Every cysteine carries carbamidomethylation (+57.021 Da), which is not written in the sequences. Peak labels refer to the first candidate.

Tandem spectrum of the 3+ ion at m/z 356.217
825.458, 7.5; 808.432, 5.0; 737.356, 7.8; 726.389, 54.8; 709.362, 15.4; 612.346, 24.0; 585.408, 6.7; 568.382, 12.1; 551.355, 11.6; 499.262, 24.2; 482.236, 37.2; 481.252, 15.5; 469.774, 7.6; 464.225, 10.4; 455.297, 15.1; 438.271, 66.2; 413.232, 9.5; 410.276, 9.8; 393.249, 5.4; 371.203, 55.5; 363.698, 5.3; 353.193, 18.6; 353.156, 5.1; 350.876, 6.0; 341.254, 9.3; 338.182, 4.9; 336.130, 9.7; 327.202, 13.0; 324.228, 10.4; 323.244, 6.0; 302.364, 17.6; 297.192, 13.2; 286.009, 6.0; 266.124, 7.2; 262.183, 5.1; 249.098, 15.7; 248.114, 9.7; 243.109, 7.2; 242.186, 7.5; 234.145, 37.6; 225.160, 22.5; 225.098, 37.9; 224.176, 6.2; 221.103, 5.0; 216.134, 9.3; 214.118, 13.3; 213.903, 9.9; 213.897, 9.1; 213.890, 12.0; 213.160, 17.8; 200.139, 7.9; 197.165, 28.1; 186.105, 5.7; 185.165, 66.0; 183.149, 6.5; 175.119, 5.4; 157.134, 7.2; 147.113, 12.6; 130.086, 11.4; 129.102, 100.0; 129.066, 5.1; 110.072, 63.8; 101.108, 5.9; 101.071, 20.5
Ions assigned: 101.071 (Imm-Q) | 101.108 (a_1) | 110.072 (Imm-H) | 129.102 (y_1-H2O) | 130.086 (y_1-NH3) | 147.113 (y_1) | 185.165 (internal LV-CO) | 186.105 (y_3 2+) | 213.160 (internal LV) | 214.118 (internal VN) | 216.134 (y_2-H2O) | 224.176 (b_2-H2O) | 225.098 (internal HS) | 225.160 (b_2-NH3) | 234.145 (y_2) | 242.186 (b_2) | 266.124 (internal QH) | 323.244 (b_3-H2O) | 324.228 (b_3-NH3) | 327.202 (internal LVN) | 341.254 (b_3) | 353.156 (internal QHS) | 353.193 (y_3-H2O) | 363.698 (y_6 2+) | 371.203 (y_3) | 413.232 (y_7 2+) | 438.271 (b_4-NH3) | 455.297 (b_4) | 469.774 (y_8 2+) | 481.252 (y_4-H2O) | 482.236 (y_4-NH3) | 499.262 (y_4) | 551.355 (b_5-NH3) | 568.382 (b_5) | 612.346 (y_5) | 709.362 (y_6-NH3) | 726.389 (y_6) | 808.432 (y_7-NH3) | 825.458 (y_7)
Hits:
  KLVNIQHSK (0.99)
Modifications: none
Backbone bonds with an ion: 8 of 8
Source protein: Large ribosomal subunit protein uL6 (rplF, Q5ZYM8)
Precursor neutral mass: 1065.629 Da
Stretches of unproven order: none

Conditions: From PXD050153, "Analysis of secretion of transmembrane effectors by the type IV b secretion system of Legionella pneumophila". In terms of species, the sample is from Legionella pneumophila. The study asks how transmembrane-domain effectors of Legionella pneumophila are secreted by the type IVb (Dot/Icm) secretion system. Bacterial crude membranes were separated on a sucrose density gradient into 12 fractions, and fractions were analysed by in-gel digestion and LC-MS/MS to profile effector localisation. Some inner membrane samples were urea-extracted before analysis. The sample was digested using trypsin. Fragmentation was carried out by HCD, with Q Exactive as the instrument.